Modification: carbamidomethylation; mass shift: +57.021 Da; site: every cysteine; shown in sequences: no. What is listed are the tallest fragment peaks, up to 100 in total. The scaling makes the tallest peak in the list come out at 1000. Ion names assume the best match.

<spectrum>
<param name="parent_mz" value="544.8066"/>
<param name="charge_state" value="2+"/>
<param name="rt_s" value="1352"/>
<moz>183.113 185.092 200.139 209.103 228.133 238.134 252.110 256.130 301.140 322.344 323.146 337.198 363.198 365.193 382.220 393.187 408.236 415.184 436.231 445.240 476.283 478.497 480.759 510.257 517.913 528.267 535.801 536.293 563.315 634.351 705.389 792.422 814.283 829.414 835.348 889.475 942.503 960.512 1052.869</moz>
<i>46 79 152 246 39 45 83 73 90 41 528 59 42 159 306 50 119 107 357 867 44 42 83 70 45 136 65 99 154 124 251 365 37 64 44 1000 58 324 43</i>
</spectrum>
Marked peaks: 363.198 -> y_3 +TSR, 476.283 -> y_4 +I, 563.315 -> y_5 +S, 634.351 -> y_6 +A, 705.389 -> y_7 +A, 792.422 -> y_8 +S, 889.475 -> y_9 +P, 445.240 -> y_9²⁺, 960.512 -> y_10 +A, 480.759 -> y_10²⁺, 200.139 -> b_2 +KA, 228.133 -> b_5²⁺ +PSA, 436.231 -> y_9-H2O²⁺, 942.503 -> y_10-H2O, 183.113 -> b_2-NH3, 535.801 -> precursor-H2O²⁺, 536.293 -> precursor-NH3²⁺, 185.092 -> internal PS, 256.130 -> internal APS
Likeliest peptide: KAPSAASITSR 99%
PTMs: none; Theoretical neutral mass: 1087.5986 Da; Precursor mass error: +0.1 ppm; Backbone bonds with an ion: 8 of 10; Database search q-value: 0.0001; Observed mass: 1087.599 Da

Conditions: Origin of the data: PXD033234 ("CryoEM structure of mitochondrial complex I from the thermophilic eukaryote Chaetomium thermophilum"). The sample was obtained from Thermochaetoides thermophila. Mitochondrial complex I was purified from the thermophilic fungus Chaetomium thermophilum for a cryo-EM structure study. A single proteomic run checks the protein composition of the purified complex. Sample details: material: purified mitochondrial complex I. Enzyme: trypsin. Note that the data were acquired on Orbitrap Fusion Lumos with HCD fragmentation.